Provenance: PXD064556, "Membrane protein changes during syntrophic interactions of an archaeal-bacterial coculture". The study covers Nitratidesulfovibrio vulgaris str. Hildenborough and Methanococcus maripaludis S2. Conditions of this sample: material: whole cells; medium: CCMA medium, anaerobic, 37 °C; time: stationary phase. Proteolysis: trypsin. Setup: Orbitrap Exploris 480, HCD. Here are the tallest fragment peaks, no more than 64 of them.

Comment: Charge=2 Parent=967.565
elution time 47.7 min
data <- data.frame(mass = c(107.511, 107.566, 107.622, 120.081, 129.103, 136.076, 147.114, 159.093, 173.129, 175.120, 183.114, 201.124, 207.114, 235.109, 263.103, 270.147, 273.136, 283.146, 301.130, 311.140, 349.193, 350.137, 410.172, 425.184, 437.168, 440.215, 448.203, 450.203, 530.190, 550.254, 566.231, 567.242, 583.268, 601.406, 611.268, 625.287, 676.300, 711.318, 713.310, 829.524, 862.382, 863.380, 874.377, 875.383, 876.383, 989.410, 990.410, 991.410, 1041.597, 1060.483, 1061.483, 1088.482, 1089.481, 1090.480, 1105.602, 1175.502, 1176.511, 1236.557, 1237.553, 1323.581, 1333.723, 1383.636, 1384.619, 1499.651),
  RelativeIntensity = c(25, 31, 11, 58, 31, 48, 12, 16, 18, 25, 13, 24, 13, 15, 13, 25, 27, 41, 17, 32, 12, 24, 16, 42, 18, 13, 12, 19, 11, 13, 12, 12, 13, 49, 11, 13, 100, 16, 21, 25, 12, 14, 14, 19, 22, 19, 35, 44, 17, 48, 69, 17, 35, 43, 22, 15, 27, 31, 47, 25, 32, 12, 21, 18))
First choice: [-17.0265]-QSQLLALRPDLDIISLR (very likely, 90%)
Modified residues: cyclisation to pyroglutamate on the N-terminus; Chemical formula: C86H148N24O26; Matched intensity: 11%; Backbone bonds with an ion: 5 of 16; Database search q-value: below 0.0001; Protein: Porphobilinogen deaminase (hemC, Q72AV0); Protein's organism: Nitratidesulfovibrio vulgaris; Observed mass: 1933.115 Da
Assigned peaks:
175.12	y1
440.22	b4
601.41	y5
829.52	y7
1041.60	y9
1105.60	b10
1333.72	b12
Apparently also in the isolation window: ISSFDFFVDYSGSMAMK (2+, m/z 966.44): y1 147.11, b2 201.12, y3 349.19, b5 550.25, y7 711.32, y9 989.41, y10 1088.48